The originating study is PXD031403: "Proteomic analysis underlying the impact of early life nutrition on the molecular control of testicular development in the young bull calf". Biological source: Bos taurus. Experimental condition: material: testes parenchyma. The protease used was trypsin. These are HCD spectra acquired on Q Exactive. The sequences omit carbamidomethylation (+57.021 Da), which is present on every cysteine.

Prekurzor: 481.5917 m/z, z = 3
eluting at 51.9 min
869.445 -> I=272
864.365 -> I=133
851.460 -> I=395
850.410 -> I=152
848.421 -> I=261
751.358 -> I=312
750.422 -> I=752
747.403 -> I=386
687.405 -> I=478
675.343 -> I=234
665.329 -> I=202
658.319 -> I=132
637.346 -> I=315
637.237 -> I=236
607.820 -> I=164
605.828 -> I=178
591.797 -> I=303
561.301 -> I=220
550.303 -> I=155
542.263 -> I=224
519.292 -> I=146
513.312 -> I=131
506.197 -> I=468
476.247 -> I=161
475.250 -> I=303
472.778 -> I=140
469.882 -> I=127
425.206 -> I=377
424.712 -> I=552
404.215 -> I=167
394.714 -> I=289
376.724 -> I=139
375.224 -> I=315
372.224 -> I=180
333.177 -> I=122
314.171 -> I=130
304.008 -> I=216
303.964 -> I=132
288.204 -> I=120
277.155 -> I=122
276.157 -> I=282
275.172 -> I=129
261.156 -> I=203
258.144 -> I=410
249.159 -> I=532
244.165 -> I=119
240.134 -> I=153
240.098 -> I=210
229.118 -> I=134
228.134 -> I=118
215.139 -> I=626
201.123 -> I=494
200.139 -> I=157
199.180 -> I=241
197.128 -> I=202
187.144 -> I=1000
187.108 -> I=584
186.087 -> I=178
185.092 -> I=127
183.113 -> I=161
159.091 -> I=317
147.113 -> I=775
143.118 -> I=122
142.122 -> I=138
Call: DLDRIAGQVAAAN(+0.98)K (70%)
Interpreted peaks: 147.11 [y(1) +K], 333.18 [y(3) +AN(+0.98)], 404.22 [y(4) +A], 475.25 [y(5) +A], 229.12 [b(2) +DL], 869.45 [b(8)], 476.25 [b(9)-NH3^2+], 201.12 [a(2)]